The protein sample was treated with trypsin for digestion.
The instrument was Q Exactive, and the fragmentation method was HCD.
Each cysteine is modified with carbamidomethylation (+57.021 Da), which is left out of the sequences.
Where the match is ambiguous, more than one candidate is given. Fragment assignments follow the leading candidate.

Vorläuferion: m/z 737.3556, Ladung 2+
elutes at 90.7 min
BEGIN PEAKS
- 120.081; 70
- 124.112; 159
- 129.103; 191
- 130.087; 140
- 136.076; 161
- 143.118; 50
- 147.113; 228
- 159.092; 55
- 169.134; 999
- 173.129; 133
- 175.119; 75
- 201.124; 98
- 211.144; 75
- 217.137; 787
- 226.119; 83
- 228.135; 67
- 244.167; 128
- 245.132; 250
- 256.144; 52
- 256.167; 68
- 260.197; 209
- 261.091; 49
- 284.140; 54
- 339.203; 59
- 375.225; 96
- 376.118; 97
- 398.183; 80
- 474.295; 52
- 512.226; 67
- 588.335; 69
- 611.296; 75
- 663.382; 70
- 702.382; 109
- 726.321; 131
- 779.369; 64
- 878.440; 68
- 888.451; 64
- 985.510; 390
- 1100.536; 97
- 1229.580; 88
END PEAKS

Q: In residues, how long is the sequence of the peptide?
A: Its length is 12 residues.

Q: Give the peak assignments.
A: 129.103 -> y1-H2O, 130.087 -> y1-NH3, 147.113 -> y1, 159.092 -> imm. W, 217.137 -> a2, 245.132 -> b2, 256.144 -> int PW-CO, 260.197 -> y2, 261.091 -> int ME, 284.140 -> int PW, 375.225 -> y3, 376.118 -> int MED, 398.183 -> int PWN, 474.295 -> y4, 512.226 -> int PWNN, 588.335 -> y5, 611.296 -> int PWNNV, 702.382 -> y6, 726.321 -> int PWNNVD, 888.451 -> y7, 985.510 -> y8, 1100.536 -> y9, 1229.580 -> y10

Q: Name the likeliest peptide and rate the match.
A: {"LMEDPWNNVDIK": "99%"}

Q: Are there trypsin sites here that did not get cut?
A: None.

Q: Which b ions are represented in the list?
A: b2.

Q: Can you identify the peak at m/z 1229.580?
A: The signal at m/z 1229.580 is annotated y10: the last 10 residues (EDPWNNVDIK), charge 1+.